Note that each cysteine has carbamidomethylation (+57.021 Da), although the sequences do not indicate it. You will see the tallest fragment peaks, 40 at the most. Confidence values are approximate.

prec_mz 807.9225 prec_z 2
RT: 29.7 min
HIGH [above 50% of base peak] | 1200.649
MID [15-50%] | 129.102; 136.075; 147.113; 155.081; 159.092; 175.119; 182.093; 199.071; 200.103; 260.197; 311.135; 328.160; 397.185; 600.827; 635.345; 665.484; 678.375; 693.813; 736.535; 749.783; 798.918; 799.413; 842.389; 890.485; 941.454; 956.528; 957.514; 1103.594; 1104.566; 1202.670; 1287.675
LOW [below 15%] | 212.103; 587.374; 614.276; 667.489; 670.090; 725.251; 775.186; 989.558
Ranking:
- QAQSPGGVSSEVEVLK 99%
PTMs: none | Elemental formula: C68H115N19O26 | Calculated monoisotopic mass: 1613.8261 Da | Bonds covered: 9 of 15 | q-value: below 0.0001 | Source protein: Liprin-alpha-3 (PPFIA3, O75145) | Protein's organism: Homo sapiens | Neutral mass: 1613.830 Da
Annotated peaks: {"1200.649": "y12", "311.135": "b3-NH3", "600.827": "y12++", "890.485": "y8", "1287.675": "y13", "328.160": "b3", "129.102": "y1-H2O", "799.413": "prec-NH3++", "798.918": "prec-H2O++", "1103.594": "y11", "200.103": "b2", "155.081": "internal-PG", "260.197": "y2", "147.113": "y1", "397.185": "b4-H2O", "182.093": "b2-H2O", "635.345": "y13-H2O++", "212.103": "internal-PGG", "587.374": "y5", "989.558": "y9"}

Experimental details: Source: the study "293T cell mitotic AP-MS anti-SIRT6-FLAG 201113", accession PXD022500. Taxonomy: Homo sapiens. Sample conditions: strain: HEK293T; material: cells; treatment: paclitaxel (mitotic arrest); time: mitosis; medium: DMEM with 10% fetal bovine serum; extract: anti-FLAG immunoprecipitation, in-gel digest. The digest was prepared with trypsin. For these measurements the instrument was Q Exactive HF and fragmentation was done by HCD.